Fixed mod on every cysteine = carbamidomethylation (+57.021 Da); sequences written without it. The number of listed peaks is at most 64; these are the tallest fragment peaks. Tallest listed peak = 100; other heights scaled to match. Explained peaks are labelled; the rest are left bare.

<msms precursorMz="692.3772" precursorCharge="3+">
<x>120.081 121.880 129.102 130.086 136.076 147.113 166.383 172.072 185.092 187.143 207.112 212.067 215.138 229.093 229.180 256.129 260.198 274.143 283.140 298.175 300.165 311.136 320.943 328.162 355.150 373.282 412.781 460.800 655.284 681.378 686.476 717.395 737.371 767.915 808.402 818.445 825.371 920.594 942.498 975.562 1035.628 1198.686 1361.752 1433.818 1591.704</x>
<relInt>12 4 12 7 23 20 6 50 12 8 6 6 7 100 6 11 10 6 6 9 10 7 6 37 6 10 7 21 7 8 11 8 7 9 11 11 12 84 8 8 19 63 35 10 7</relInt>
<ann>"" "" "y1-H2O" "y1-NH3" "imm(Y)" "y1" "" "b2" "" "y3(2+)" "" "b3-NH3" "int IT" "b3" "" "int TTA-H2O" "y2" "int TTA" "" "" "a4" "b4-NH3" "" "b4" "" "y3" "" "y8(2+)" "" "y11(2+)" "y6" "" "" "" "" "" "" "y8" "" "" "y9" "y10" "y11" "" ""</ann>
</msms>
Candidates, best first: {"NGGVITTAYYDPHSLLLLK": "firm, 99%"}
PTMs: none | Calculated monoisotopic mass: 2074.1099 Da | Error: -0.1 ppm | Backbone bonds with an ion: 11 of 18 | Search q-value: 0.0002 | Protein: Large ribosomal subunit protein uL15m (LOC113493479, A0A7E5VG64) | Protein positions: 168-186 | Measured neutral mass: 2074.110 Da

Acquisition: The study's record names Spodoptera frugiperda and Trichoplusia ni. Digestion protease: trypsin. The peak lists were processed by MaxQuant, which moves fragments of known charge to their 1+ m/z.